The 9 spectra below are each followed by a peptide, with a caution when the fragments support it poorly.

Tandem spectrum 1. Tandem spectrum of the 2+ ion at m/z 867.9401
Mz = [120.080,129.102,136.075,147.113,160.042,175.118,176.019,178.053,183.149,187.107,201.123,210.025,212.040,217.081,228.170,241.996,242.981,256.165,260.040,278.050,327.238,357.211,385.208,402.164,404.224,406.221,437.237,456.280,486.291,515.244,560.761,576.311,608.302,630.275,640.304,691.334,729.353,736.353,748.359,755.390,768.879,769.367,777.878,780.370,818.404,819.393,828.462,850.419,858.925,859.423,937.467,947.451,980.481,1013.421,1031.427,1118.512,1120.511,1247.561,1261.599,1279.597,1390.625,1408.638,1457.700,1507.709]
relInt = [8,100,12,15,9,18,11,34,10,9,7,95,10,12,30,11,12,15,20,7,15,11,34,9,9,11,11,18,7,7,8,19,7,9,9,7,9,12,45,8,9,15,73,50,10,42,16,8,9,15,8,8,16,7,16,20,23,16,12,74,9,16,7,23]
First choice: VKVEPSDSLPTC[Carbamidomethyl]QFK - 0.99
Modifications: carbamidomethylation on C12; Elemental formula: C76H123N19O25S; Precursor mass error: -0.1 ppm; Share of listed intensity explained: 37%
Annotated peaks: 120.080 (Imm-F) | 129.102 (y1-H2O) | 147.113 (y1) | 228.170 (b2) | 327.238 (b3) | 357.211 (int KVE) | 404.224 (y3-H2O) | 456.280 (b4) | 640.304 (y11^2) | 755.390 (b7) | 780.370 (y6) | 818.404 (y14^2) | 858.925 (prec-H2O^2) | 859.423 (prec-NH3^2) | 980.481 (y8) | 1279.597 (y11) | 1390.625 (y12-H2O) | 1408.638 (y12) | 1507.709 (y13)

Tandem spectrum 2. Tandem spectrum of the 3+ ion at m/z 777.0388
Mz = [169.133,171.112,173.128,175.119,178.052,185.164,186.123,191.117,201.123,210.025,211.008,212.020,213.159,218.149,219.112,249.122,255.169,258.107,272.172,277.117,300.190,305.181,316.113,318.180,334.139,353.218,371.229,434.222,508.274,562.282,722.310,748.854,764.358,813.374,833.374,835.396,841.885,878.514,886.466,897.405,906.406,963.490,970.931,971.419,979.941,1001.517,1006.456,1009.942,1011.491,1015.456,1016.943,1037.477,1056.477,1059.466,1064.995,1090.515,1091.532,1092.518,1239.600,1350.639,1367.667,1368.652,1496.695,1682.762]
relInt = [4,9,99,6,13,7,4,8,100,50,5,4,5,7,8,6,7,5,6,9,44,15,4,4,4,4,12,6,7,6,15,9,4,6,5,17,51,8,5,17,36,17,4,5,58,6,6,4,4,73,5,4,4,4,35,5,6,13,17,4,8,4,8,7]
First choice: SLVAFEGEEQFEKLC[Carbamidomethyl]QESAK - 0.99
Modifications: carbamidomethylation on C15; Elemental formula: C101H157N25O36S; Precursor mass error: +0.1 ppm; Share of listed intensity explained: 81%
Annotated peaks: 171.112 (int VA) | 173.128 (a2) | 185.164 (int LV-CO) | 191.117 (int AF-CO) | 201.123 (b2) | 213.159 (int LV) | 218.149 (y2) | 219.112 (int AF) | 249.122 (int FE-CO) | 258.107 (int EQ) | 277.117 (int FE) | 300.190 (b3) | 305.181 (y3) | 316.113 (int EGE) | 318.180 (int VAF) | 334.139 (int FEG) | 353.218 (b4-H2O) | 371.229 (b4) | 434.222 (y4) | 562.282 (y5) | 722.310 (y6) | 748.854 (y12^2) | 813.374 (y13^2) | 835.396 (y7) | 841.885 (y14^2) | 897.405 (y15-H2O^2) | 906.406 (y15^2) | 963.490 (y8) | 970.931 (y16-H2O^2) | 971.419 (y16-NH3^2) | 979.941 (y16^2) | 1006.456 (y17-H2O^2) | 1015.456 (y17^2) | 1056.477 (b18^2) | 1064.995 (y18^2) | 1239.600 (y10) | 1350.639 (y11-NH3) | 1367.667 (y11) | 1368.652 (y11 M+1) | 1496.695 (y12) | 1682.762 (y14)

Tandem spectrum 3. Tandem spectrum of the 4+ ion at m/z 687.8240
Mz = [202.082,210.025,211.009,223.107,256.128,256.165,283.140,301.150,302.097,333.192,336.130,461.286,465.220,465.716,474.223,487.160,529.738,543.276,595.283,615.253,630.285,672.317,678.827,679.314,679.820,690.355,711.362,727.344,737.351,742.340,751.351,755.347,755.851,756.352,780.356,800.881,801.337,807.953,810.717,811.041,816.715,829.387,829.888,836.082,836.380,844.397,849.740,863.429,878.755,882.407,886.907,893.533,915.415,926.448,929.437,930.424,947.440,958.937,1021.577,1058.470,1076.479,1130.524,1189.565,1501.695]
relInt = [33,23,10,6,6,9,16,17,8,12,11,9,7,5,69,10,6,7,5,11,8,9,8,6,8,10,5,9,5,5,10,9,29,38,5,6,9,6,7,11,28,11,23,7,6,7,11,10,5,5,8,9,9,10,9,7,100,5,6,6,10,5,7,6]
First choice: no confident match

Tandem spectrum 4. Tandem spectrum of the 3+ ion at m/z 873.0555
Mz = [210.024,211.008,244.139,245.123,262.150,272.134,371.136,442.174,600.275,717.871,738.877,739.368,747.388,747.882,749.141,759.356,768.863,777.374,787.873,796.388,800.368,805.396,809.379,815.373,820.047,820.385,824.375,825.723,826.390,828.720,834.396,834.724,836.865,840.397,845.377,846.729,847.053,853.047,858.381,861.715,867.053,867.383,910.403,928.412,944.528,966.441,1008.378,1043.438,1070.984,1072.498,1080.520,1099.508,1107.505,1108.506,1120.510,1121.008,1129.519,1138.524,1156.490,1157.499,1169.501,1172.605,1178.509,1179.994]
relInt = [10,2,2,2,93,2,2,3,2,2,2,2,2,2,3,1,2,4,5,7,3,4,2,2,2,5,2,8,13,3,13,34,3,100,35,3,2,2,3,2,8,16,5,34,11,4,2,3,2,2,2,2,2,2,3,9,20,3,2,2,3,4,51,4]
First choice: no reliable match

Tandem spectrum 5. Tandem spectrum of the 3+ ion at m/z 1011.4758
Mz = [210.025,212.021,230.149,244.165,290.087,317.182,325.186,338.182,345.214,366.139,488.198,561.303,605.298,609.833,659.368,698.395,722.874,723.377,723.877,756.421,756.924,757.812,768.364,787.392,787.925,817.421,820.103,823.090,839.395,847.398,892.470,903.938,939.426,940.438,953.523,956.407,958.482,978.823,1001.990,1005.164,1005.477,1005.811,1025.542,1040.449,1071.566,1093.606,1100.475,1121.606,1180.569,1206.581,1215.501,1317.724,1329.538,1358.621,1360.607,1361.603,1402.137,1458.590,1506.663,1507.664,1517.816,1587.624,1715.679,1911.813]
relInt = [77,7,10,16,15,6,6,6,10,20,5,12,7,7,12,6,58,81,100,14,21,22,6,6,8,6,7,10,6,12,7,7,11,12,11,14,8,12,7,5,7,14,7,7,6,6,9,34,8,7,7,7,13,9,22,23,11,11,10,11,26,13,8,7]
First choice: TKSPGRAPGTPAPVQEENDC[Carbamidomethyl]TAYMETPK - 0.99
Modifications: carbamidomethylation on C20; Elemental formula: C127H202N36O46S2; Precursor mass error: +1.3 ppm; Share of listed intensity explained: 33%
Annotated peaks: 230.149 (b2) | 244.165 (y2) | 317.182 (b3) | 325.186 (int PVQ) | 345.214 (y3) | 561.303 (b12^2) | 605.298 (y5) | 609.833 (b13^2) | 659.368 (b14^2) | 698.395 (b7) | 768.364 (y6) | 787.925 (b16^2) | 839.395 (y7) | 940.438 (y8) | 953.523 (b10) | 956.407 (y16^2) | 1005.477 (prec-H2O^3) | 1005.811 (prec-NH3^3) | 1040.449 (y18^2) | 1093.606 (a12) | 1100.475 (y9) | 1121.606 (b12) | 1215.501 (y10) | 1317.724 (b14) | 1329.538 (y11) | 1358.621 (y25^2) | 1402.137 (y26^2) | 1458.590 (y12) | 1587.624 (y13) | 1715.679 (y14) | 1911.813 (y16)

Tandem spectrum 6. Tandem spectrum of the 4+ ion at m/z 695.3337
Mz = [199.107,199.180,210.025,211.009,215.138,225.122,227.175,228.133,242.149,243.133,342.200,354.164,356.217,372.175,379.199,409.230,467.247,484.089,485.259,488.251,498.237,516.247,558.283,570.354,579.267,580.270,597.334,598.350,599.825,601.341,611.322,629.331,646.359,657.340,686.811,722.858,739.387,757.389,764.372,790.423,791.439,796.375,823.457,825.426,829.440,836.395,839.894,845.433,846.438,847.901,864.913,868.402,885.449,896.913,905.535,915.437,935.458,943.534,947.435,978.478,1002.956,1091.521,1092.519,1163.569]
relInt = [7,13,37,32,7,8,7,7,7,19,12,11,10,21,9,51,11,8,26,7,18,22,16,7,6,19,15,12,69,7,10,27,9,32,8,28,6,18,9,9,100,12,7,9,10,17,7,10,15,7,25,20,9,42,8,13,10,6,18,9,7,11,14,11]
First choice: TPMSVLQQTGGSM[Oxidation]MDGPGPRIPDHPR - 0.90 or TPMSVLQQTGGSMM[Oxidation]DGPGPRIPDHPR - 0.05
The site of the modification is ambiguous.
Modifications: oxidation on M13; Elemental formula: C115H188N36O38S3; Precursor mass error: +0.3 ppm; Share of listed intensity explained: 46%
Annotated peaks under the best match: 199.107 (b2) | 242.149 (int LQ) | 409.230 (y3) | 488.251 (a5) | 498.237 (b5-H2O) | 516.247 (b5) | 579.267 (y16^3) | 599.825 (y11^2) | 601.341 (a6) | 611.322 (b6-H2O) | 629.331 (b6) | 657.340 (y12^2) | 722.858 (y13^2) | 757.389 (b7) | 764.372 (y14-CH4SO^2) | 796.375 (y14^2) | 836.395 (y16-CH4SO^2) | 839.894 (y15^2) | 864.913 (y17-CH4SO^2) | 868.402 (y16^2) | 885.449 (b8) | 896.913 (y17^2) | 915.437 (y18-CH4SO^2) | 947.435 (y18^2) | 1002.956 (y19-NH3^2)

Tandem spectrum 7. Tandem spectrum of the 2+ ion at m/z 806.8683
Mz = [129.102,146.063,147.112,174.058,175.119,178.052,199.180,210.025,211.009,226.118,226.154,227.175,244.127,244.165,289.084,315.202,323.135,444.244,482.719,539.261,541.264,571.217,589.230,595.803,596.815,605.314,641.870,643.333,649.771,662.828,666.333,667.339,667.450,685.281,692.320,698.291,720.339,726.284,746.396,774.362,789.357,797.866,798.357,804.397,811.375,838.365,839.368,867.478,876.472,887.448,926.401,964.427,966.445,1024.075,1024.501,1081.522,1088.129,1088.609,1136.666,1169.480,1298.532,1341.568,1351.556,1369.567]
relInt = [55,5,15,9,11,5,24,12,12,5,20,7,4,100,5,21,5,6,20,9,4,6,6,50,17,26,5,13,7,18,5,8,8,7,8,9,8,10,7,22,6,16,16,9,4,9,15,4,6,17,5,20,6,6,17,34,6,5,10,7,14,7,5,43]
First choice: [Acetyl]-MDDKGHLSNEEAPK - 0.99
Modifications: acetylation on the N-terminus; Elemental formula: C66H105N19O26S; Precursor mass error: +1.3 ppm; Share of listed intensity explained: 64%
Annotated peaks: 129.102 (y1-H2O) | 146.063 (a1) | 147.112 (y1) | 174.058 (b1) | 226.154 (y2-H2O) | 244.127 (int DK) | 244.165 (y2) | 289.084 (b2) | 315.202 (y3) | 444.244 (y4) | 541.264 (y10^2) | 571.217 (b5-H2O) | 589.230 (b5) | 605.314 (y11^2) | 649.771 (b11^2) | 662.828 (y12^2) | 685.281 (b12^2) | 698.291 (a6) | 720.339 (y13^2) | 726.284 (b6) | 774.362 (y7) | 797.866 (prec-H2O^2) | 798.357 (prec-NH3^2) | 811.375 (a7) | 839.368 (b7) | 887.448 (y8) | 926.401 (b8) | 1024.501 (y9) | 1081.522 (y10) | 1169.480 (b10) | 1298.532 (b11) | 1341.568 (a12) | 1351.556 (b12-H2O) | 1369.567 (b12)

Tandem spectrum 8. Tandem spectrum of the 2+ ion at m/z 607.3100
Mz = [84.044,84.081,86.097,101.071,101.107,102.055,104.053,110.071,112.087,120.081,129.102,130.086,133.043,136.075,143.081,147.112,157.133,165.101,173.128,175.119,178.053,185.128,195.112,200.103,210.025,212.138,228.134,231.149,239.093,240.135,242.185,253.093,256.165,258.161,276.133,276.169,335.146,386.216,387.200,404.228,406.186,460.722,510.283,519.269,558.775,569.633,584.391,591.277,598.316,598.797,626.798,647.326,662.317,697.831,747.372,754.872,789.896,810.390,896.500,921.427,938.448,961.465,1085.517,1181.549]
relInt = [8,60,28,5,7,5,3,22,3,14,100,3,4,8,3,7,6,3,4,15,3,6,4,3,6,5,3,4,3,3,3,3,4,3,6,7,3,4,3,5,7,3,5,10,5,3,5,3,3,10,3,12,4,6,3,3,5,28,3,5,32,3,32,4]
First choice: KFQYQLAC[Carbamidomethyl]R - 0.99
Modifications: carbamidomethylation on C8; Elemental formula: C54H84N16O14S; Precursor mass error: -1.6 ppm; Share of listed intensity explained: 56%
Annotated peaks: 84.044 (Imm-Q-NH3) | 84.081 (Imm-K-NH3) | 86.097 (Imm-L/I) | 101.071 (Imm-Q) | 101.107 (a1) | 112.087 (Imm-R-NH3) | 120.081 (Imm-F) | 133.043 (Imm-C(cam)) | 136.075 (Imm-Y) | 157.133 (int LA-CO) | 175.119 (y1) | 185.128 (int LA) | 258.161 (b2-H2O) | 276.133 (int FQ) | 276.169 (b2) | 335.146 (y2) | 386.216 (b3-H2O) | 387.200 (b3-NH3) | 404.228 (b3) | 406.186 (y3) | 519.269 (y4) | 598.797 (prec-NH3^2) | 647.326 (y5) | 810.390 (y6) | 921.427 (y7-NH3) | 938.448 (y7) | 1085.517 (y8)

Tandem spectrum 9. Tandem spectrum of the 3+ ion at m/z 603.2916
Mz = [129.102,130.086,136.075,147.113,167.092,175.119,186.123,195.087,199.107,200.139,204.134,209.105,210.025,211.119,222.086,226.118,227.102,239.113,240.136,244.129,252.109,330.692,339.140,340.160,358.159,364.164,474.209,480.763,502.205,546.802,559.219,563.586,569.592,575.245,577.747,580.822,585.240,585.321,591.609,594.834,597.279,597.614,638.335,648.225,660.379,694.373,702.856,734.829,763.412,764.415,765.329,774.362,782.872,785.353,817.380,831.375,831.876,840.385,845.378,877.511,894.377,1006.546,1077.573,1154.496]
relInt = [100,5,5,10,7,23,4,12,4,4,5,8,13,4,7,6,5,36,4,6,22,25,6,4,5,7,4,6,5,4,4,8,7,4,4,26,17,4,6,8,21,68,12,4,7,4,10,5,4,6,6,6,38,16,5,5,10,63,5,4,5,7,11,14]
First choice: KDC[Carbamidomethyl]EDSLGKDSLRER - 0.99
Modifications: carbamidomethylation on C3; Elemental formula: C71H122N24O29S; Precursor mass error: -0.0 ppm; Share of listed intensity explained: 42%
Annotated peaks: 175.119 (y1) | 186.123 (int GK) | 226.118 (b2-H2O) | 227.102 (b2-NH3) | 244.129 (b2) | 330.692 (y5^2) | 480.763 (y8^2) | 580.822 (y10^2) | 597.614 (prec-NH3^3) | 638.335 (y11^2) | 648.225 (b5) | 660.379 (y5) | 702.856 (y12^2) | 774.362 (y13-NH3^2) | 782.872 (y13^2) | 817.380 (b14^2) | 831.375 (y14-H2O^2) | 831.876 (y14-NH3^2) | 840.385 (y14^2)

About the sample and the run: The sample is from Mus musculus. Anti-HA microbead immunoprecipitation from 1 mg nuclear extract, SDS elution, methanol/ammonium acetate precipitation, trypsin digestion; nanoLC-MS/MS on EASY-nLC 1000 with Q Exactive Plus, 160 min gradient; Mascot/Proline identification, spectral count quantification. Recorded for this sample: strain: E14TG2a embryonic stem cells; material: nuclear extract; genotype: 3xHA-E2F6 expressing; treatment: anti-HA immunoprecipitation. MS instrument: Q Exactive Plus.